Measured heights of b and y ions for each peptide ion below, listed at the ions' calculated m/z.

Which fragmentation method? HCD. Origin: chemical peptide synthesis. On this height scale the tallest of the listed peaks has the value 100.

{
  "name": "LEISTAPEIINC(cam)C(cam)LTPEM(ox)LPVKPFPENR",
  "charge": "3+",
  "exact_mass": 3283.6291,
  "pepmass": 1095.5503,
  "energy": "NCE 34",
  "peak_mz": [175.119, 243.134, 289.162, 356.218, 515.257, 759.378, 785.408, 887.473, 1083.595, 1569.809, 1670.857],
  "i": [36, 92, 15, 14, 33, 100, 23, 22, 62, 30, 15],
  "ion": ["y1+", "b2+", "y2+", "b3+", "y4+", "y6+", "y13++", "y7+", "y9+", "y13+", "y14+"]
}

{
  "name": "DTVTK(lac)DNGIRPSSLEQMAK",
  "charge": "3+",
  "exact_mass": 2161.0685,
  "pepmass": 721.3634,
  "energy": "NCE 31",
  "peak_mz": [147.113, 217.082, 218.150, 309.161, 316.150, 349.190, 360.191, 417.198, 423.696, 447.223, 477.249, 495.750, 573.800, 586.799, 606.292, 617.314, 630.342, 635.325, 658.853, 715.875, 719.376, 732.341, 773.388, 806.408, 843.421, 873.446, 893.440, 903.405, 907.450, 923.970, 972.970, 973.504, 990.492, 1008.489, 1146.594, 1259.678, 1269.643, 1430.742, 1545.769, 1745.885],
  "i": [18, 45, 21, 1, 10, 8, 1, 11, 1, 1, 10, 2, 5, 1, 3, 3, 3, 1, 10, 29, 1, 1, 44, 2, 1, 52, 1, 1, 1, 100, 1, 32, 6, 1, 1, 1, 2, 1, 1, 1],
  "ion": ["y1+", "b2+", "y2+", "b5++", "b3+", "y3+", "y6++", "b4+", "b7++", "y8++", "y4+", "y9++", "y10++", "b10++", "y5+", "b5+", "y11++", "b11++", "y12++", "y13++", "y6+", "b6+", "y14++", "y7+", "b15++", "y15++", "y8+", "b8+", "b16++", "y16++", "b17++", "y17++", "y9+", "b18++", "y10+", "y11+", "b11+", "y13+", "y14+", "y15+"]
}

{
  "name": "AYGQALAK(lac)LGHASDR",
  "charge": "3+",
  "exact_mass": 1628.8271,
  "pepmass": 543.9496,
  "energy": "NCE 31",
  "peak_mz": [175.119, 235.108, 290.146, 292.129, 293.141, 321.651, 377.178, 378.193, 420.188, 448.215, 478.251, 491.225, 513.770, 570.312, 585.274, 604.309, 605.831, 642.295, 669.860, 675.346, 698.371, 755.379, 779.902, 875.462, 955.496, 1026.533, 1139.617, 1210.654, 1395.734],
  "i": [29, 65, 4, 11, 6, 8, 19, 9, 5, 28, 28, 5, 62, 45, 25, 2, 60, 100, 5, 1, 66, 70, 3, 1, 31, 54, 14, 11, 1],
  "ion": ["y1+", "b2+", "y2+", "b3+", "y5++", "y6++", "y3+", "y7++", "b4+", "y4+", "y8++", "b5+", "y9++", "y10++", "y5+", "b6+", "y11++", "y6+", "y12++", "b7+", "y13++", "y7+", "y14++", "b8+", "y8+", "y9+", "y10+", "y11+", "y13+"]
}

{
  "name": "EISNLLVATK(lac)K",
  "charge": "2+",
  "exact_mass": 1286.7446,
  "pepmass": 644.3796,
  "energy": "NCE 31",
  "peak_mz": [147.113, 243.134, 330.166, 347.229, 422.779, 444.209, 448.277, 519.314, 557.293, 571.327, 618.382, 670.377, 731.466, 769.445, 844.550, 958.593, 1045.625],
  "i": [100, 72, 21, 40, 4, 15, 57, 95, 24, 1, 93, 5, 97, 2, 12, 16, 91],
  "ion": ["y1+", "b2+", "b3+", "y2+", "y7++", "b4+", "y3+", "y4+", "b5+", "b10++", "y5+", "b6+", "y6+", "b7+", "y7+", "y8+", "y9+"]
}

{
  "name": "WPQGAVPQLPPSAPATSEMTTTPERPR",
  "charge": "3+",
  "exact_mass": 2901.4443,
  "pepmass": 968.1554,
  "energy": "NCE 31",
  "peak_mz": [175.119, 214.640, 272.172, 378.212, 412.198, 479.259, 540.257, 609.301, 639.325, 736.378, 864.436, 866.420, 914.947, 957.511, 963.473, 977.520, 1020.015, 1084.044, 1132.571, 1182.105, 1217.594, 1217.623, 1246.134, 1310.163, 1358.690, 1364.674, 1573.764],
  "i": [22, 1, 23, 1, 7, 7, 5, 10, 34, 1, 3, 2, 8, 2, 79, 5, 5, 1, 100, 14, 8, 8, 6, 1, 1, 2, 1],
  "ion": ["y1+", "y3++", "y2+", "y6++", "b3+", "y8++", "b5+", "y10++", "b6+", "b7+", "b8+", "y16++", "y17++", "y8+", "y18++", "b9+", "y19++", "y20++", "y21++", "y22++", "y10+", "y23++", "y24++", "y25++", "y26++", "b26++", "y14+"]
}

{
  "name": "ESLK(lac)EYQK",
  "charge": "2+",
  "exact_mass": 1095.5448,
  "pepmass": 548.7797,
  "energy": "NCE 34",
  "peak_mz": [147.113, 217.082, 275.171, 330.166, 384.200, 438.235, 440.742, 484.258, 530.282, 567.277, 767.393, 880.477, 967.509],
  "i": [72, 17, 23, 36, 9, 52, 15, 2, 5, 82, 100, 28, 10],
  "ion": ["y1+", "b2+", "y2+", "b3+", "y5++", "y3+", "y6++", "y7++", "b4+", "y4+", "y5+", "y6+", "y7+"]
}